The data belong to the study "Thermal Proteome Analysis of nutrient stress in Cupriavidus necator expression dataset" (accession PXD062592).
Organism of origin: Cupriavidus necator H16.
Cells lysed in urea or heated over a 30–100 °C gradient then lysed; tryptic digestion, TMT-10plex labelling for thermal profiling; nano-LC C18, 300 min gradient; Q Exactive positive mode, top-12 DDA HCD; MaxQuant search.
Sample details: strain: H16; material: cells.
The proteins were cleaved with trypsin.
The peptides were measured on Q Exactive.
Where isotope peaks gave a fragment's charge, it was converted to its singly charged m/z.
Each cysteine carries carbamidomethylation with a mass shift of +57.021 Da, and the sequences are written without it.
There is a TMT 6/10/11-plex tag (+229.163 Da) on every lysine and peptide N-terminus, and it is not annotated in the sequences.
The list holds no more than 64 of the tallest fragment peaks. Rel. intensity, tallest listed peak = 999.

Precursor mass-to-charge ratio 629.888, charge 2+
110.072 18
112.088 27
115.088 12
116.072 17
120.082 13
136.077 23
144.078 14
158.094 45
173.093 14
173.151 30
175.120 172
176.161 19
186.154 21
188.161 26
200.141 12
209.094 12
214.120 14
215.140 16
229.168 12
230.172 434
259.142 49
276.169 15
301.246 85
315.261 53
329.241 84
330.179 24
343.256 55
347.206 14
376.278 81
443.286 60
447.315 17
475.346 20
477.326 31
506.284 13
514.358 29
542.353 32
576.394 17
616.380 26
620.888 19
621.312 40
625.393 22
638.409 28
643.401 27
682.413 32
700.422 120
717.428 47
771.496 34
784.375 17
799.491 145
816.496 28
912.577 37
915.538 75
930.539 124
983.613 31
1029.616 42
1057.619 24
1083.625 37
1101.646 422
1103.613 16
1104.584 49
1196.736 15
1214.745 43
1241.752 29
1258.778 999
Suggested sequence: VNVTGVLATR - near certain
Formula: C52[13C]4H100N15[15N]O16
Monoisotopic mass: 1257.7608 Da
Protein match: Hypothetical lipoprotein (H16_B2304, Q0JYT8)
Organism: Cupriavidus necator
Precursor neutral mass: 1257.761 Da
Peak labels: {"y1": 175.120, "y2": 276.169, "y3": 347.206, "y6": 616.380, "y7": 717.428, "y8": 816.496, "y9": 930.539, "b1": 329.241, "b2": 443.286, "b3": 542.353, "b4": 643.401, "b5": 700.422, "b6": 799.491, "b7": 912.577, "b8": 983.613, "y1-NH3": 158.094, "y2-NH3": 259.142, "y3-NH3": 330.179, "b4-H2O": 625.393, "b5-H2O": 682.413, "a1": 301.246, "a3": 514.358, "a6": 771.496, "precursor-H2O²⁺": 620.888, "precursor": 1258.778, "imm(R-NH3)": 112.088, "tag ion": 230.172}